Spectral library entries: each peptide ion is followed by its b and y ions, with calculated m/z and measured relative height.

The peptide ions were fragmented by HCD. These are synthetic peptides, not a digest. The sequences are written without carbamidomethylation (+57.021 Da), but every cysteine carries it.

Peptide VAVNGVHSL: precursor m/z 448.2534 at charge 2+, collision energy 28
> [110.071, 6] (imm(H))
> [132.102, 2] (y1)
> [171.113, 99] (b2)
> [219.134, 4] (y2)
> [270.181, 8] (b3)
> [313.666, 2] (y6²⁺)
> [339.190, 3] (b7²⁺)
> [356.193, 54] (y3)
> [363.201, 8] (y7²⁺)
> [384.224, 2] (b4)
> [398.719, 2] (y8²⁺)
> [441.246, 2] (b5)
> [455.261, 4] (y4)
> [512.283, 30] (y5)
> [626.326, 83] (y6)
> [677.373, 2] (b7)
> [725.394, 100] (y7)
> [796.431, 62] (y8)

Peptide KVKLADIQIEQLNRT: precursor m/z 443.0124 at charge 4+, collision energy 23
> [120.066, 2] (y1)
> [195.608, 1] (y3²⁺)
> [228.171, 5] (b2)
> [252.150, 8] (y4²⁺)
> [276.167, 6] (y2)
> [299.524, 8] (b8³⁺)
> [316.180, 8] (y5²⁺)
> [380.233, 7] (b10³⁺)
> [380.701, 2] (y6²⁺)
> [384.753, 8] (b7²⁺)
> [390.210, 71] (y3)
> [422.919, 2] (b11³⁺)
> [437.243, 1] (y7²⁺)
> [448.782, 100] (b8²⁺)
> [469.350, 2] (b4)
> [503.294, 79] (y4)
> [505.324, 71] (b9²⁺)
> [540.387, 2] (b5)
> [569.845, 41] (b10²⁺)
> [615.328, 5] (y10²⁺)
> [631.352, 82] (y5)
> [633.874, 27] (b11²⁺)
> [655.414, 3] (b6)
> [760.395, 9] (y6)
> [768.498, 5] (b7)
> [896.556, 15] (b8)

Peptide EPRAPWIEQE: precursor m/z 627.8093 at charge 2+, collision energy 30
> [148.060, 39] (y1)
> [276.119, 47] (y2)
> [276.150, 2] (b5²⁺)
> [369.190, 2] (b6²⁺)
> [383.204, 7] (b3)
> [405.162, 11] (y3)
> [425.732, 10] (b7²⁺)
> [454.241, 11] (b4)
> [490.253, 10] (b8²⁺)
> [518.246, 3] (y4)
> [551.294, 2] (b5)
> [554.283, 3] (b9²⁺)
> [737.373, 49] (b6)
> [801.378, 4] (y6)
> [850.457, 100] (b7)
> [979.500, 75] (b8)
> [1028.516, 2] (y8)
> [1107.558, 8] (b9)

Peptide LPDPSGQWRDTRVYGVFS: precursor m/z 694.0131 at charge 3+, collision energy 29
> [106.050, 3] (y1)
> [211.144, 6] (b2)
> [253.118, 5] (y2)
> [326.171, 8] (b3)
> [785.892, 2] (y13²⁺)
> [829.408, 5] (y14²⁺)
> [877.934, 100] (y15²⁺)
> [914.460, 3] (b16²⁺)
> [928.489, 3] (y8)
> [935.448, 28] (y16²⁺)
> [983.974, 18] (y17²⁺)
> [987.995, 1] (b17²⁺)

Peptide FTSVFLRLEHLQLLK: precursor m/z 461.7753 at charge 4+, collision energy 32
> [147.113, 19] (y1)
> [249.123, 9] (b2)
> [260.197, 9] (y2)
> [307.715, 1] (y5²⁺)
> [373.281, 7] (y3)
> [376.245, 4] (y6²⁺)
> [470.626, 9] (y11³⁺)
> [501.340, 6] (y4)
> [503.649, 13] (y12³⁺)
> [532.659, 23] (y13³⁺)
> [566.342, 7] (y14³⁺)
> [566.663, 6] (b14³⁺)
> [575.359, 4] (y9²⁺)
> [614.424, 9] (y5)
> [615.835, 1] (b10²⁺)
> [631.901, 19] (y10²⁺)
> [705.435, 100] (y11²⁺)
> [736.406, 2] (b12²⁺)
> [751.482, 5] (y6)
> [754.969, 30] (y12²⁺)
> [798.485, 17] (y13²⁺)
> [993.609, 1] (y8)
> [1093.604, 1] (b9)

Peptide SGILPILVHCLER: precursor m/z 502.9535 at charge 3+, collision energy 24
> [145.061, 3] (b2)
> [175.119, 1] (y1)
> [258.145, 33] (b3)
> [371.229, 6] (b4)
> [417.246, 6] (y3)
> [463.747, 5] (y7²⁺)
> [520.289, 3] (y8²⁺)
> [568.816, 100] (y9²⁺)
> [577.276, 3] (y4)
> [625.358, 46] (y10²⁺)
> [681.900, 4] (y11²⁺)
> [710.411, 4] (y12²⁺)
> [714.335, 7] (y5)
> [813.404, 5] (y6)
> [926.488, 6] (y7)
> [1039.572, 1] (y8)
> [1136.625, 1] (y9)

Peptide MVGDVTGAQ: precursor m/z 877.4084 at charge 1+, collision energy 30
> [147.076, 78] (y1)
> [218.114, 31] (y2)
> [231.116, 34] (b2)
> [376.183, 100] (y4)
> [403.165, 100] (b4)
> [603.281, 27] (b6)
> [731.339, 30] (b8)